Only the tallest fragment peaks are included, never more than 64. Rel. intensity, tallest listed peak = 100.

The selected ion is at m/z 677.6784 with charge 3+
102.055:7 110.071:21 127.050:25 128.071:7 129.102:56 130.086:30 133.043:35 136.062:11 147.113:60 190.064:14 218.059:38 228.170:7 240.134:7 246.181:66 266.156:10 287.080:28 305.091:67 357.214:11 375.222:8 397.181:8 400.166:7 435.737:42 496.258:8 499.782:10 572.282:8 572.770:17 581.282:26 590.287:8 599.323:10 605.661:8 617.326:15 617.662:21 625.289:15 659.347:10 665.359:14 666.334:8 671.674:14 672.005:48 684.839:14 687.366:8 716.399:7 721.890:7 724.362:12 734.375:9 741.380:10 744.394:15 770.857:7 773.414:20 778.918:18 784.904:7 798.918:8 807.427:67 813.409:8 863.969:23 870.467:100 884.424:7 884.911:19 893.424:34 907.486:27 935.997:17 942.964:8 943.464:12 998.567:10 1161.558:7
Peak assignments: 102.055 = Imm-E | 110.071 = Imm-H | 129.102 = y1-H2O | 130.086 = y1-NH3 | 133.043 = a1 | 147.113 = y1 | 190.064 = a2 | 218.059 = b2 | 228.170 = y2-H2O | 246.181 = y2 | 287.080 = b3-H2O | 305.091 = b3 | 357.214 = y3-H2O | 375.222 = y3 | 397.181 = PGGGQ internal | 400.166 = b4-H2O | 435.737 = y9^2 | 499.782 = y10^2 | 572.282 = b10-H2O^2 | 572.770 = b10-NH3^2 | 581.282 = b10^2 | 665.359 = y12^2 | 671.674 = parent-H2O^3 | 672.005 = parent-NH3^3 | 716.399 = y7 | 721.890 = y13^2 | 770.857 = b15-NH3^2 | 773.414 = y8 | 778.918 = y14^2 | 798.918 = y15-NH3^2 | 807.427 = y15^2 | 863.969 = y16^2 | 870.467 = y9 | 884.424 = b17-H2O^2 | 884.911 = b17-NH3^2 | 893.424 = b17^2 | 907.486 = y17^2 | 935.997 = y18^2 | 942.964 = b18^2 | 943.464 = b18^2 M+1 | 998.567 = y10 | 1161.558 = b10
Interpretation: C[Carbamidomethyl]GSLGNIHH[Carbamidomethyl]KPGGGQVEVK
Certainty: 0.35
Other possibilities: C[Carbamidomethyl]GSLGNIH[Carbamidomethyl]HKPGGGQVEVK - 0.35
Localization is not certain.
Precursor neutral mass: 2030.013 Da

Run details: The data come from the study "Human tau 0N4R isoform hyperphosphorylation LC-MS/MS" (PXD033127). organism=Homo sapiens. The sample: material: recombinant tau 0N4R protein; genotype: wild type tau; treatment: PKA then SAPK4 phosphorylation. Digested with trypsin. Analysis was carried out on Q Exactive.